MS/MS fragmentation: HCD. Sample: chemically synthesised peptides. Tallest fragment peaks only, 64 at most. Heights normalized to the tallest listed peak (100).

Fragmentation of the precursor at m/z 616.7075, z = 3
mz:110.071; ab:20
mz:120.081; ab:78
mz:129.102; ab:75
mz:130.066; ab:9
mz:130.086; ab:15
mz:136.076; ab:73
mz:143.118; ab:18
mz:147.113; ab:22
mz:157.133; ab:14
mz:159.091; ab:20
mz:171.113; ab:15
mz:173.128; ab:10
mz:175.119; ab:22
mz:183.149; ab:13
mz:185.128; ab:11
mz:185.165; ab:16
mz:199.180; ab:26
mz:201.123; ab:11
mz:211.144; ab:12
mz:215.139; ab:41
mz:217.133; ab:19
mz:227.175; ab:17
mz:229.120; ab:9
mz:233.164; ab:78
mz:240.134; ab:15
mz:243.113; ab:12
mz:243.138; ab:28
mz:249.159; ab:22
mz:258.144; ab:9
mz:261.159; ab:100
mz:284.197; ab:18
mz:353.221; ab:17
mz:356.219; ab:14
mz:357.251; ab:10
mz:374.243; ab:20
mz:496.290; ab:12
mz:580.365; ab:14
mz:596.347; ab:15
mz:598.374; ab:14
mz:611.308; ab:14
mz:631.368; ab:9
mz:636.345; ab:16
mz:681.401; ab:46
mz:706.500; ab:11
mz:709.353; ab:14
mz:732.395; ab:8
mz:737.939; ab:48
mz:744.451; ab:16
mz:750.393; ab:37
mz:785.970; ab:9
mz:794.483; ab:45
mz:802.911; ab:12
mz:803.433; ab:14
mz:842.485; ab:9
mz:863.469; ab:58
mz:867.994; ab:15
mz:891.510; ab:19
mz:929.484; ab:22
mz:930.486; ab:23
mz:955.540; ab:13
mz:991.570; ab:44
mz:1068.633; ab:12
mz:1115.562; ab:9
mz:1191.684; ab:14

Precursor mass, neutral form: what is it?
Using (m/z − 1.00728) × 3, the mass is 1847.101 Da.

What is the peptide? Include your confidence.
IFLLGLSIKLNGYLQR
Match confidence: 99%

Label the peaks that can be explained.
b2: 261.159
a2: 233.164
imm. F: 120.081
imm. Y: 136.076
y7: 863.469
y13++: 737.939
y12++: 681.401
y14++: 794.483
y8: 991.570
y6: 750.393
internal LL-CO: 199.180
y1: 175.119
b3: 374.243
internal LLG: 284.197
internal LG-CO: 143.118
internal LL: 227.175
y5: 636.345
internal LG: 171.113
y10++: 596.347
internal GLS-H2O: 240.134
y10: 1191.684
b11-NH3++: 598.374
y8++: 496.290
internal LS: 201.123
internal LS-CO: 173.128
y14-NH3++: 785.970
internal GLS: 258.144

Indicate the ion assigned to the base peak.
The peak at m/z 261.159 is b2: the first 2 residues (IF), charge 1+.